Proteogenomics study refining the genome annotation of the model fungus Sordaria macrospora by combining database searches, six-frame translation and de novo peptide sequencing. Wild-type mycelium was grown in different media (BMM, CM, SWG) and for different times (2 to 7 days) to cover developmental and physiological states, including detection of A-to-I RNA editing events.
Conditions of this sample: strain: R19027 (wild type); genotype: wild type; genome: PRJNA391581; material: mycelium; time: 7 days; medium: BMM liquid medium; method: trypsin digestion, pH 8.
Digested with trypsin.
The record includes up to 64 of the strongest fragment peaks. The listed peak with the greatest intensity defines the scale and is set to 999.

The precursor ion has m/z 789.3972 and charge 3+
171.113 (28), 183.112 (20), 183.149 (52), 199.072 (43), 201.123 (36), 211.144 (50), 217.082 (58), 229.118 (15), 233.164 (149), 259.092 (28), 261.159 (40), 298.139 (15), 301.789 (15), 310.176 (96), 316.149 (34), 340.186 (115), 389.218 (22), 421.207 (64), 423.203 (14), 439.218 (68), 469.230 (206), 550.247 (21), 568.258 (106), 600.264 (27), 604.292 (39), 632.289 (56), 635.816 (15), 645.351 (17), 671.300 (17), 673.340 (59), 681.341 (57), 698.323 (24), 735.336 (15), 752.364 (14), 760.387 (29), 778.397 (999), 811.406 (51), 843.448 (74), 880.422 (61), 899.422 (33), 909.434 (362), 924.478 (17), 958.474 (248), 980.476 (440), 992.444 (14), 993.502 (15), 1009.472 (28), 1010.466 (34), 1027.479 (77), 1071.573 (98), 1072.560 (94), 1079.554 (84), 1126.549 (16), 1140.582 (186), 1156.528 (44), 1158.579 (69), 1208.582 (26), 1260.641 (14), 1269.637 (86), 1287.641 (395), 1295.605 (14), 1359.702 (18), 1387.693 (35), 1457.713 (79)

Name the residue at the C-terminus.
Residue: lysine (K).

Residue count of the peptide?
Residue count: 20.

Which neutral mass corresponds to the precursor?
By the relation M = (m/z − 1.00728) × 3, M is 2365.170 Da.

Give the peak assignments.
171.113 internal GL
183.112 internal LS-H2O
183.149 internal PL-CO
199.072 internal SE-H2O
201.123 internal LS
211.144 internal PL
217.082 internal SE
229.118 internal LD
233.164 a(2)
259.092 internal EE
261.159 b(2)
298.139 internal DLS-H2O
310.176 y(2)
316.149 internal DLS
340.186 internal PLE
389.218 b(3)
421.207 y(3)-H2O
439.218 y(3)
469.230 internal PLEE
550.247 y(4)-H2O
568.258 y(4)
632.289 internal PLEEY
635.816 b(11)-NH3^2
645.351 a(5)
673.340 b(5)
681.341 y(5)
760.387 y(6)-H2O
778.397 y(6)
843.448 b(7)
909.434 y(7)
958.474 b(8)
980.476 y(8)
1071.573 b(9)
1079.554 y(9)
1140.582 b(10)-H2O
1158.579 b(10)
1208.582 y(10)
1269.637 b(11)-H2O
1287.641 b(11)
1295.605 y(11)

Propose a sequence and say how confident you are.
1. FIQFHGLDLSEVAMPLEEYK, probability 99%

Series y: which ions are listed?
y2, y3, y4, y5, y6, y7, y8, y9, y10 and y11.